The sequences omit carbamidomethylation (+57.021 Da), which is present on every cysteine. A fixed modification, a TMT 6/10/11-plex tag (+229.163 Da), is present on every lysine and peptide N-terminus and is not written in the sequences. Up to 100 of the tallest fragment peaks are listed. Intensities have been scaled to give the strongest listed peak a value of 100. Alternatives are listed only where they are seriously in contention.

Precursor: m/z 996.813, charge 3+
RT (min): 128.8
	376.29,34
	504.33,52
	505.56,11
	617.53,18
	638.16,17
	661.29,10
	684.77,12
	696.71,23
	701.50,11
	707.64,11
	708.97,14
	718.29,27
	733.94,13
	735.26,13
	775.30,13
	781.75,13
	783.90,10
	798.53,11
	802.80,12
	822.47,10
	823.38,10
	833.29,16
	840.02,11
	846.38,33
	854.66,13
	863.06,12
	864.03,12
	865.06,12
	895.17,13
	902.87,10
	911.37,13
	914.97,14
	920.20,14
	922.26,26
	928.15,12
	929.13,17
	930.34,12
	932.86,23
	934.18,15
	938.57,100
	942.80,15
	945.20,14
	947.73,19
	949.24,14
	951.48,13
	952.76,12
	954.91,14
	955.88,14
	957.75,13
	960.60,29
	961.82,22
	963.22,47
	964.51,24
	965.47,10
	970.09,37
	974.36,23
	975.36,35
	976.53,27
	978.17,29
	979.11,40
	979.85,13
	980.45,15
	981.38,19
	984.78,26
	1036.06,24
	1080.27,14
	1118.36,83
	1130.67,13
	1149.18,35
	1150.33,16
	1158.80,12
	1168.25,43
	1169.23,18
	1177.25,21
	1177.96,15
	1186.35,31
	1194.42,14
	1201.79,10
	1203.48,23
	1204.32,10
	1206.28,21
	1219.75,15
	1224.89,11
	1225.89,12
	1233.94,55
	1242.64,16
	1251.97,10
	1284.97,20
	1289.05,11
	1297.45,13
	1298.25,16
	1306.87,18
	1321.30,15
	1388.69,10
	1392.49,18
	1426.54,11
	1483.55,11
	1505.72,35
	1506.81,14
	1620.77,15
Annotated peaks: y1 at 376.29; y2 at 504.33; y4 at 718.29; y5 at 846.38; y7 at 1080.27; y8 at 1194.42; y11 at 1483.55; b5 at 775.30; b6 at 922.26; b8 at 1149.18; b9 at 1206.28; b10 at 1321.30; b11 at 1392.49; b11 2+ at 696.71; b12 at 1505.72; b13 at 1620.77; b16 2+ at 954.91; b20 2+ at 1186.35; b21-H2O 2+ at 1233.94; b8 iso1 at 1150.33; b12 iso1 at 1506.81
Call: EDGEDFNLGDALDSSNSM(ox)QTIQK (99%)
Calculated mass: 2987.4072 Da
Intensity explained: 26%
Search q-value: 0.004
From protein: Keratin, type I cytoskeletal 18 (KRT18, P05783)
Protein positions: 385-407
Protein's organism: Homo sapiens
Neutral mass: 2987.417 Da
Residues whose order the peaks leave open: E1-D5, N7-L8, S17-M18

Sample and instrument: The analysed material came from Homo sapiens. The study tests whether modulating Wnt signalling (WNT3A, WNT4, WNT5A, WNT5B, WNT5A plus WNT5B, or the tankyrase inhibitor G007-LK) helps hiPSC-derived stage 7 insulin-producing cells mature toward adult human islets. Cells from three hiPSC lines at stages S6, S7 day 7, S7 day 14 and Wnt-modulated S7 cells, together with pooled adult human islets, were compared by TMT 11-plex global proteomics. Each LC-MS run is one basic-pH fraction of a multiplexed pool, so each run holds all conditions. Recorded for this sample: run type: fraction series; material: hiPSC-derived pancreatic endocrine cells and adult pancreatic islets (mixed in TMT pool); extract: basic pH reversed-phase peptide fraction. Digestion enzyme: trypsin. The fragmentation method was CID, and the measurements were made on Orbitrap Fusion. Low-resolution MS/MS; allow 0.5 m/z on fragment masses.